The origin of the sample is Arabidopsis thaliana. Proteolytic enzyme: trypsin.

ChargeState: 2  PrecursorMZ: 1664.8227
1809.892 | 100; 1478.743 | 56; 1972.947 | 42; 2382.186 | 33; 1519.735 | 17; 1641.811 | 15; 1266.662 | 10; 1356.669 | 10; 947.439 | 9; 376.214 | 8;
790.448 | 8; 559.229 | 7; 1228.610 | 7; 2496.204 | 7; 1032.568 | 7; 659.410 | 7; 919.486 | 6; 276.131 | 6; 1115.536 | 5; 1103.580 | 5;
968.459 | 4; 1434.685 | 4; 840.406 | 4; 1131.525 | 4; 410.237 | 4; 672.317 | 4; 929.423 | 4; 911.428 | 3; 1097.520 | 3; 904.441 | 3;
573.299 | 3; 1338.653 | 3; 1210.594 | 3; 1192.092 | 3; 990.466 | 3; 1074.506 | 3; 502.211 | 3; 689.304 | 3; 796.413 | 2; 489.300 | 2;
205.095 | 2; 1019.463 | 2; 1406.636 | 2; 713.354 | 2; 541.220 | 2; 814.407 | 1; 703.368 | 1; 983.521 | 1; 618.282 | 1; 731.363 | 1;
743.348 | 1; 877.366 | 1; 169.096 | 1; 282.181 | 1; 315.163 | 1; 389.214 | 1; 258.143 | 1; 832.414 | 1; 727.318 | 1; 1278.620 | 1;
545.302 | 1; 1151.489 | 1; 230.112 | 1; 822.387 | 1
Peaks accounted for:
m/z 169.096: internal PA
m/z 205.095: b2
m/z 230.112: internal TQ
m/z 258.143: y2-NH3
m/z 276.131: b3
m/z 282.181: internal PAL
m/z 376.214: y3
m/z 389.214: b4
m/z 410.237: internal PALQ
m/z 489.300: y4
m/z 573.299: internal PALQY
m/z 618.282: b7
m/z 659.410: y6
m/z 689.304: internal PDYALE
m/z 703.368: a8
m/z 713.354: b8-H2O
m/z 731.363: b8
m/z 790.448: y7
m/z 814.407: b9-H2O
m/z 832.414: b9
m/z 919.486: y8
m/z 929.423: b10-H2O
m/z 947.439: b10
m/z 1032.568: y9
m/z 1097.520: b12-H2O
m/z 1115.536: b12
m/z 1210.594: b13-H2O
m/z 1228.610: b13
m/z 1266.662: y11
m/z 1338.653: b14-H2O
m/z 1356.669: b14
m/z 1478.743: y13
m/z 1519.735: b15
m/z 1641.811: y14
m/z 1809.892: y16
m/z 1972.947: y17
m/z 2382.186: y21
Top hit: GFAIGN[Deamidated]GLTDPALQYPAYPDYALEMGLITQK
Confidence in the match: very likely
Mods: deamidation on N6; Calculated monoisotopic mass: 3327.6373 Da; Bond coverage: 20 of 30; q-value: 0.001; Order not shown by the fragments: G1-F2, G5-G7, P11-A12, P16-A17, P19-D20, Y21-A22, G26-L27, T29-K31